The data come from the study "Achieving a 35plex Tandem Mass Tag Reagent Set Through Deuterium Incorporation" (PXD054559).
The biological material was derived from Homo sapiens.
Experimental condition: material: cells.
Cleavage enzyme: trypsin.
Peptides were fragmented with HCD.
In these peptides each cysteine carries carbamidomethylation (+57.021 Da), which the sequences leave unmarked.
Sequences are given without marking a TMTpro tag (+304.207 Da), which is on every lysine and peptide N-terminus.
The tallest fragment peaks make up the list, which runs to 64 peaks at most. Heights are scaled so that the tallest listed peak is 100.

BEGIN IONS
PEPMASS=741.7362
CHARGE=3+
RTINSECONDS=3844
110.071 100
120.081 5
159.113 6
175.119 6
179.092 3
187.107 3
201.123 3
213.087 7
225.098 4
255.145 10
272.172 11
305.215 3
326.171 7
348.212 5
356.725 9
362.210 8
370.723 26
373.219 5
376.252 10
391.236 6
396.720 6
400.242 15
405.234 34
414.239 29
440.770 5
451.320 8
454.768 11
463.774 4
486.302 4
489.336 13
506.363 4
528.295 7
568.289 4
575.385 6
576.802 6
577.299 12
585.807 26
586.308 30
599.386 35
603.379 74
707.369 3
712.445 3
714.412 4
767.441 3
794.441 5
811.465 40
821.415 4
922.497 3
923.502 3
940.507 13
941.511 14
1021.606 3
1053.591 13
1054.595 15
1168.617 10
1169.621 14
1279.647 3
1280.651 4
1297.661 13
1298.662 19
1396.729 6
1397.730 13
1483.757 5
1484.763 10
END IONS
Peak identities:
Imm-H	110.071
internal-SV-CO	159.113
y1+	175.119
internal-SV	187.107
internal-PD	213.087
internal-HS	225.098
y2-NH3+	255.145
y2+	272.172
intact tag	305.215
internal-PDL	326.171
b4-NH3++	362.210
b4++	370.723
y3+	373.219
b1+	376.252
b5-H2O++	405.234
b5++	414.239
b6-H2O++	454.768
b6++	463.774
y4+	486.302
b2+	489.336
b7++	528.295
a3+	575.385
b8-H2O++	576.802
b8-NH3++	577.299
b8++	585.807
b8++ M+1	586.308
y5+	599.386
b3+	603.379
y6+	714.412
y7-NH3+	794.441
y7+	811.465
y8-H2O+	922.497
y8-H2O+ M+1	923.502
y8+	940.507
y8+ M+1	941.511
y9+	1053.591
y9+ M+1	1054.595
y10+	1168.617
y10+ M+1	1169.621
y11-H2O+	1279.647
y11-H2O+ M+1	1280.651
y11+	1297.661
y11+ M+1	1298.662
y12+	1396.729
y13+	1483.757
Peptide call: ALNHSVEDIEPDLLTPR (almost certain, 99%)
PTMs: only the fixed ones
Calculated monoisotopic mass: 2222.1868 Da
Error: +0.0 ppm
Share of listed intensity explained: 86%
Source protein: Zinc finger CCCH domain-containing protein 7A (ZC3H7A, Q8IWR0)
Residues: 196-212
Organism: Homo sapiens